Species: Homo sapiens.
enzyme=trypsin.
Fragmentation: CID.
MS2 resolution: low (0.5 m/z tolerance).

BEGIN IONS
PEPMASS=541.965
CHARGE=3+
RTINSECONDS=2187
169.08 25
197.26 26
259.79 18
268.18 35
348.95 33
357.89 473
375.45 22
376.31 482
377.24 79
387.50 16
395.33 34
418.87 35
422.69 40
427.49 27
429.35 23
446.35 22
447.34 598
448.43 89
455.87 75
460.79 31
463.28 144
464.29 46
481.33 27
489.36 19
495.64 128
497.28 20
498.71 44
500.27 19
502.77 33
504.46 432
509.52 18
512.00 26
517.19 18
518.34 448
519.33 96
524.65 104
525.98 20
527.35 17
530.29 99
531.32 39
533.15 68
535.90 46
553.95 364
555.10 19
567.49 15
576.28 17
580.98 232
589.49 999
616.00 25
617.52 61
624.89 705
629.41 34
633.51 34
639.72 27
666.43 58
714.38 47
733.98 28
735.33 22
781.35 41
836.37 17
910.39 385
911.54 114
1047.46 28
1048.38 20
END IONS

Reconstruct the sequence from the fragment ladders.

The precursor, m/z 541.965 with charge state 3+, has neutral mass 1622.873 Da.

y series from the C-terminal end, starting value H2O + H+ (19.018):
y1 376.31: +357.29 = K(+229.16)
y2 447.34: +71.03 = A
y3 518.34: +71.00 = A
y4 617.52: +99.18 = V
y5 714.38: +96.86 = P
Subtracting the last y ion from MH+: 909.50 = a stretch of undetermined residues

We read the b series from the N-terminus, starting from a proton (1.007):
b? 666.43: +665.42 = a stretch of undetermined residues
b? 781.35: +114.92 = D
b? 910.39: +129.04 = E

That gives {665.42}DEPVAAK(+229.16); these steps do not settle the rest.

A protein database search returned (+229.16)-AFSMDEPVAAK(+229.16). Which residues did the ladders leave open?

665.42: (+229.16)-AFSM, 665.341 by calculation
Total: 1622.874 Da calculated, 1622.873 Da from the precursor.

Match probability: 0.99
Fragment annotation:
376.31	y1
447.34	y2
518.34	y3
617.52	y4
714.38	y5
357.89	y5++
666.43	b4
781.35	b5
910.39	b6
455.87	b6++
504.46	b7++
553.95	b8++
589.49	b9++
624.89	b10++
429.35	y2-H2O
377.24	y1 iso1
519.33	y3 iso1
911.54	b6 iso1